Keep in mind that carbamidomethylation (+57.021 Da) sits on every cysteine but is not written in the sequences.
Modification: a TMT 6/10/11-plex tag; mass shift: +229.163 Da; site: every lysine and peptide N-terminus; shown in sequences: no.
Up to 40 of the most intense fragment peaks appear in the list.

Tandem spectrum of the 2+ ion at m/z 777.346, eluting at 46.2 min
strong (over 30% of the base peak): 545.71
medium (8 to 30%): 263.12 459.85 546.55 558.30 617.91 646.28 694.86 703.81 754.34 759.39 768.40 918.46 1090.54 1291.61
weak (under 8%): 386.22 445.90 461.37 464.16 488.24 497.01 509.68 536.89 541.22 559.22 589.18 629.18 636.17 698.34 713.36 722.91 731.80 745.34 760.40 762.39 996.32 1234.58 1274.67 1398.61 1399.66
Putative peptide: RGDACEGDSGGPF
Certainty: 0.99
Molecular formula: C60[13C]4H97N18[15N]O24S | Calculated mass: 1552.6779 Da | Explained intensity: 71% | Measured neutral mass: 1552.677 Da | Termini: one end was not made by the enzyme | Order not fixed by the main ion series: G2-D3, A4-E6, S9-G10
Interpreted peaks: {"263.12": "y2", "386.22": "b1", "459.85": "b6++", "464.16": "y5", "488.24": "b7++", "541.22": "b3-NH3", "545.71": "b8++", "558.30": "b3", "559.22": "b3 iso1", "617.91": "b10++", "636.17": "y7", "646.28": "b11++", "694.86": "b12++", "768.40": "precursor-H2O++", "918.46": "b6", "996.32": "y10", "1090.54": "b8", "1234.58": "b10", "1274.67": "b11-NH3", "1291.61": "b11"}

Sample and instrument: Sample organism: Homo sapiens. Exploratory study of the host proteome in bronchoalveolar lavage fluid supernatant from tuberculosis patients, comparing active pretreatment TB cases with clinically cured patients at the end of standard 6-month therapy (one of whom later relapsed). All ten patient samples were multiplexed in a single TMT 10-plex set and fractionated into 10 fractions before LC-MS. Sample details: material: bronchoalveolar lavage fluid supernatant; mixed groups: active TB pretreatment and end of treatment in one TMT set; extract: albumin and IgG depleted, C18 StageTip fractionated peptides; fraction: fraction 1. The digest was prepared with trypsin. Data were collected with CID fragmentation on Orbitrap Fusion Lumos. Fragments were measured at unit resolution, so match them within 0.5 m/z.